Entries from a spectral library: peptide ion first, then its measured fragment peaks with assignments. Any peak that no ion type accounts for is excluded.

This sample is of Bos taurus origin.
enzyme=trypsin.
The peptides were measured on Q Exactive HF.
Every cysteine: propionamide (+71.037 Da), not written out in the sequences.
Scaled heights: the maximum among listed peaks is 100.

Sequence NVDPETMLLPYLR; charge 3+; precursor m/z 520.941
136.075   13 = imm Y
175.119   22 = y1
186.124   16 = a2
214.118   9 = b2
274.663   19 = y4++
328.149   8 = PET internal
451.265   11 = y3
531.295   9 = y4-NH3
548.320   100 = y4
638.278   6 = b6-H2O
656.290   7 = b6
661.398   20 = y5
774.486   11 = y6
787.328   9 = b7
Estimated confidence: confident

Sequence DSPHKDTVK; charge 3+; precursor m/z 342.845
72.081   14 = imm V
84.081   40 = imm K-NH3
88.039   60 = a1
110.071   21 = imm H
129.102   53 = y1-H2O
130.086   29 = y1-NH3
147.112   49 = y1
175.070   100 = a2
203.066   26 = b2
207.123   6 = PH-CO internal
235.118   29 = PH internal
246.180   6 = y2
275.491   15 = y7+++
304.501   19 = y8+++
336.841   14 = precursor-H2O+++
347.227   15 = y3
355.202   10 = y6-H2O++
363.212   5 = PHK internal
364.207   66 = y6++
403.727   17 = y7-H2O++
412.733   91 = y7++
456.250   8 = y8++
462.253   14 = y4
590.347   24 = y5
727.407   11 = y6
Estimated confidence: confident